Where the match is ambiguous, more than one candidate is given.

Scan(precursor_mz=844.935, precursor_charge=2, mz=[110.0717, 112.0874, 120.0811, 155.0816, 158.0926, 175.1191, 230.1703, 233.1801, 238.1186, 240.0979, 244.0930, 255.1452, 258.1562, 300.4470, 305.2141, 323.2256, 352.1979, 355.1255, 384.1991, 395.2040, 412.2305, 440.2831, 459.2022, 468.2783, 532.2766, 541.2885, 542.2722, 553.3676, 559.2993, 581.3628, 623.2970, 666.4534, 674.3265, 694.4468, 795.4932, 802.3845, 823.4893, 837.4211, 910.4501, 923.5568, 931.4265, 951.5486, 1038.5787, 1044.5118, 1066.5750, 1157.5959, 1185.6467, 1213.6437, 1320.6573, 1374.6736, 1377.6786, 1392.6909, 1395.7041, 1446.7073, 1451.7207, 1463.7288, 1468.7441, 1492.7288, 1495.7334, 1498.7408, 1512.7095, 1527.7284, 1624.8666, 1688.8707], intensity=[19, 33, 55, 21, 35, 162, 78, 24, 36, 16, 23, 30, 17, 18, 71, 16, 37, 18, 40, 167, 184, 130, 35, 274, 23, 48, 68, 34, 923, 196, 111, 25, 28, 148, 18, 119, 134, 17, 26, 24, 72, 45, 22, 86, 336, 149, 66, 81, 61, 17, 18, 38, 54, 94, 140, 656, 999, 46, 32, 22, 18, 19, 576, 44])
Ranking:
#1 (tmtpro)-YLLEQDFPGM(ox)R 98%
Chemical formula: C70[13C]7H118N16[15N]2O22S; Calculated mass: 1687.8564 Da; Matched intensity: 51%; Precursor neutral mass: 1687.855 Da; Order not fixed by the main ion series: P8-M10
Annotation:
112.0874 → imm. R-NH3
120.0811 → imm. F
158.0926 → y1-NH3
175.1191 → y1
258.1562 → y2-CH4SO
305.2141 → cleaved tag
412.2305 → y4-CH4SO
440.2831 → a1
459.2022 → y4-NH3
468.2783 → b1
553.3676 → a2
559.2993 → y5-CH4SO
581.3628 → b2
623.2970 → y5
666.4534 → a3
674.3265 → y6-CH4SO
694.4468 → b3
795.4932 → a4
802.3845 → y7-CH4SO
823.4893 → b4
923.5568 → a5
931.4265 → y8-CH4SO
951.5486 → b5
1038.5787 → a6
1044.5118 → y9-CH4SO
1066.5750 → b6
1157.5959 → y10-CH4SO
1185.6467 → a7
1213.6437 → b7
1688.8707 → precursor

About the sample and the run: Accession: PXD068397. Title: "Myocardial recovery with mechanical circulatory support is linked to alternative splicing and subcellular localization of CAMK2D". Sample organism: Homo sapiens. Protein digestion was performed with trypsin. MS instrument: Q Exactive HF-X. Multiply charged fragments may be listed at their singly charged m/z, since the data were charge-deconvoluted.